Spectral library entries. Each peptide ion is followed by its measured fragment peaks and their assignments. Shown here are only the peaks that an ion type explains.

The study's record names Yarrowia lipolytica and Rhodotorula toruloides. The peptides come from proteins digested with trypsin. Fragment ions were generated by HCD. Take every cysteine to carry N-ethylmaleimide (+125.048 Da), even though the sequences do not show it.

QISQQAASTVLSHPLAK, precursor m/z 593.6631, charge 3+
[110.071, 24] <imm H>
[147.112, 23] <y1>
[200.138, 63] <y2-H2O>
[214.154, 57] <a2>
[216.097, 35] <SQ internal>
[344.157, 22] <SQQ internal>
[428.287, 64] <y4>
[432.766, 23] <y8 2+>
[440.216, 19] <b4-NH3>
[565.339, 25] <y5>
[567.292, 24] <b5-H2O>
[587.659, 48] <precursor-H2O 3+>
[597.844, 33] <y12 2+>
[638.324, 22] <b6-H2O>
[652.380, 73] <y6>
[661.877, 17] <y13 2+>
[717.389, 19] <y14-NH3 2+>
[765.460, 100] <y7>
[769.425, 36] <y15 2+>
[864.528, 46] <y8>
[965.591, 30] <y9>
[1052.608, 42] <y10>
[1123.653, 22] <y11>
ID confidence: 99%

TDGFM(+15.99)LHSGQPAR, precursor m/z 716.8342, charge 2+
[110.071, 4] <imm H>
[175.119, 5] <y1>
[343.208, 11] <y3>
[474.753, 6] <y9-CH4SO 2+>
[506.752, 7] <y9 2+>
[528.289, 11] <y5>
[576.802, 13] <y11-CH4SO 2+>
[608.798, 40] <y11 2+>
[615.317, 29] <y6>
[684.836, 100] <precursor-CH4SO 2+>
[707.832, 23] <precursor-H2O 2+>
[752.381, 32] <y7>
[818.343, 7] <b7>
[865.466, 18] <y8>
[1090.459, 8] <b10>
ID confidence: 99%